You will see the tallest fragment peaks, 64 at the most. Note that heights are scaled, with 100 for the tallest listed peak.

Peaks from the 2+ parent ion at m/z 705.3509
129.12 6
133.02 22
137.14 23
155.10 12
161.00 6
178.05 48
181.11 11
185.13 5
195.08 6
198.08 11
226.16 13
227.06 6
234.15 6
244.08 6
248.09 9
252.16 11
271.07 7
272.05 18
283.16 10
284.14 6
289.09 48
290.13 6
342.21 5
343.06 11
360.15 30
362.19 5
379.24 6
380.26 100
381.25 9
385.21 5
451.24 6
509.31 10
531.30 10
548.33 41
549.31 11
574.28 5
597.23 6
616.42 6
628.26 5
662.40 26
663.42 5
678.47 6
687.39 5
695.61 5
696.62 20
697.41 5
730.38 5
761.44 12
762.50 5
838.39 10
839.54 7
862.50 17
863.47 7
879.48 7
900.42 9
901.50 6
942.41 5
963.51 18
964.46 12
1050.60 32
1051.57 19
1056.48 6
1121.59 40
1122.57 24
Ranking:
  C(+57.02)QASTTVNPAPGAK(+8.01): 99%
PTMs: carbamidomethylation on C1 and a heavy SILAC label on K14
Chemical formula: C51[13C]6H96N16[15N]2O21S
Error: +0.9 ppm
Bonds covered: 12 of 13
From protein: Eukaryotic translation initiation factor 2D (EIF2D, P41214)
Position in protein: 528-541
Order not fixed by the main ion series: C1-Q2
Assigned peaks: 380.26 y4, 289.09 b2, 548.33 y6, 1121.59 y12, 1050.60 y11, 360.15 b3, 662.40 y7, 1122.57 y12 isotope, 137.14 y1-H2O, 133.02 a1, 696.62 p-H2O^2, 1051.57 y11 isotope, 272.05 b2-NH3, 963.51 y10, 862.50 y9, 226.16 y2, 964.46 y10 isotope, 761.44 y8, 155.10 y1, 549.31 y6 isotope, 343.06 b3-NH3, 531.30 y6-NH3 or b5-NH3, 283.16 y3, 271.07 b2-H2O, 863.47 y9 isotope, 451.24 y5, 342.21 b3-H2O, 362.19 y4-H2O, 762.50 y8 isotope, 663.42 y7 isotope, 942.41 b9-NH3, 730.38 b7-H2O

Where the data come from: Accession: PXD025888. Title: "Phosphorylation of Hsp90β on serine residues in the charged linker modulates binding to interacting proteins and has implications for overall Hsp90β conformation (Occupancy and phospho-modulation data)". Species sampled: Homo sapiens. Data acquired on Orbitrap Fusion. Expect fragment mass errors of up to 0.5 m/z.